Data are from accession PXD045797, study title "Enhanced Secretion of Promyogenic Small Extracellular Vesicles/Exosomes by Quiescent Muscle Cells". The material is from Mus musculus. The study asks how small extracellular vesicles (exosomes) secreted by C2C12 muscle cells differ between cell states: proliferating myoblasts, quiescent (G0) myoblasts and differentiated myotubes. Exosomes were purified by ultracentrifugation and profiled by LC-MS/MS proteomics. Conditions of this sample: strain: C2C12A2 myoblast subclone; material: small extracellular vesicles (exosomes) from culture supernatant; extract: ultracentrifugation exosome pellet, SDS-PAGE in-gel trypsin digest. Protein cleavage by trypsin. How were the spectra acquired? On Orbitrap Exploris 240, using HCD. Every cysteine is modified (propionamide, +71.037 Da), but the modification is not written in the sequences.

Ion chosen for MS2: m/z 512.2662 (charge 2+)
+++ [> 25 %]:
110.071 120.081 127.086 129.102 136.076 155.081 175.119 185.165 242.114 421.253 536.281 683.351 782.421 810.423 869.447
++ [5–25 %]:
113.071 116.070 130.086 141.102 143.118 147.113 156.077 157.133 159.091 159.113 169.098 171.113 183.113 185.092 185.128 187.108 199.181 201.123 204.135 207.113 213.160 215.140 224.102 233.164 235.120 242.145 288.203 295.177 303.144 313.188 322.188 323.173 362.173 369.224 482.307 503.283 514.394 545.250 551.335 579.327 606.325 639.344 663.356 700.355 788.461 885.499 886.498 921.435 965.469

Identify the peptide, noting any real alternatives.
GPSVFDVFR, confident, 99%

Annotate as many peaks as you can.
y(5)+ (683.351) | immonium F (120.081) | a(2)+ (127.086) | y(7)+ (869.447) | b(2)+ (155.081) | y(1)+ (175.119) | y(3)+ (421.253) | y(6)+ (782.421) | b(3)+ (242.114) | y(4)+ (536.281) | b(3)-H2O+ (224.102) | int. SV-CO (159.113) | int. SV (187.108) | b(4)-H2O+ (323.173) | int. PS (185.092) | y(2)+ (322.188) | int. VFD (362.173) | int. SV-H2O (169.098)

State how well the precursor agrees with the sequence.
Theoretical m/z 512.2665; mass error -0.7 ppm.

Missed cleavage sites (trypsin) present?
No, none.

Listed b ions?
b2 and b3.